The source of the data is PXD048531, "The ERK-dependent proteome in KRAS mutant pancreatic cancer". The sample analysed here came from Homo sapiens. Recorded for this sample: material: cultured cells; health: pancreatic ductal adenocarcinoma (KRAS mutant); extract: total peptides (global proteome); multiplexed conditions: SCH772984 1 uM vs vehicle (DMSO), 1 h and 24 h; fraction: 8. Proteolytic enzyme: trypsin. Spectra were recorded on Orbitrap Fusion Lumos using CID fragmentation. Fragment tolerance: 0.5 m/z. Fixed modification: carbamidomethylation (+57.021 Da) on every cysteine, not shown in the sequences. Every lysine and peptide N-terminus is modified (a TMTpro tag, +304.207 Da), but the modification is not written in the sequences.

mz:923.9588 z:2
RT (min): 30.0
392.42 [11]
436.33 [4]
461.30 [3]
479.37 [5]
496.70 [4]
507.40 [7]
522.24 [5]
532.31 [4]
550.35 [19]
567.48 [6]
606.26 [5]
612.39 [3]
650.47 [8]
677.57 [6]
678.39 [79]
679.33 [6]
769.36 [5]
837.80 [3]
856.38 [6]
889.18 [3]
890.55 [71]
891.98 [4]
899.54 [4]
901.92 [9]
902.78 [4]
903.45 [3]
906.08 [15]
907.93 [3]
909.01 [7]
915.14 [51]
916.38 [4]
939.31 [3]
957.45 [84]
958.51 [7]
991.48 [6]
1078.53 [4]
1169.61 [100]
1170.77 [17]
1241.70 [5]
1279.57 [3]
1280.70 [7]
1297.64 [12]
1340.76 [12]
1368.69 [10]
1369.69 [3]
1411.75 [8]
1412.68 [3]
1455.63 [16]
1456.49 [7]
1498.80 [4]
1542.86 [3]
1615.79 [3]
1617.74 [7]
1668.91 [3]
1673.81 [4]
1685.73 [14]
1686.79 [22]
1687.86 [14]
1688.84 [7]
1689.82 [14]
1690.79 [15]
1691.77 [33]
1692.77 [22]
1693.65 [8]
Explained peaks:
392.42	b1+
436.33	y4+
461.30	b2-H2O+
479.37	b2+
507.40	y5+
532.31	b3-H2O+
550.35	b3+
606.26	y6+
650.47	a4+
678.39	b4+
679.33	b4+ iso1
769.36	y7+
856.38	y8+
890.55	b6+
915.14	precursor-H2O++
957.45	y9+
958.51	y9+ iso1
991.48	b7+
1078.53	b8+
1169.61	y11+
1170.77	y11+ iso1
1241.70	b9+
1279.57	y12-H2O+
1280.70	y12-NH3+
1297.64	y12+
1340.76	b10+
1368.69	y13+
1369.69	y13+ iso1
1411.75	b11+
1412.68	b11+ iso1
1455.63	y14+
1456.49	y14+ iso1
1498.80	b12+
ID: SSAQPDTSYVASSSR (99%)
Mods: only the fixed ones; Mass error: +0.1 ppm; Share of listed intensity explained: 70%; Bond coverage: 11 of 14; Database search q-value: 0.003; From protein: Telomerase Cajal body protein 1 (WRAP53, Q9BUR4); Neutral mass: 1845.903 Da; Specificity: one end was not made by the enzyme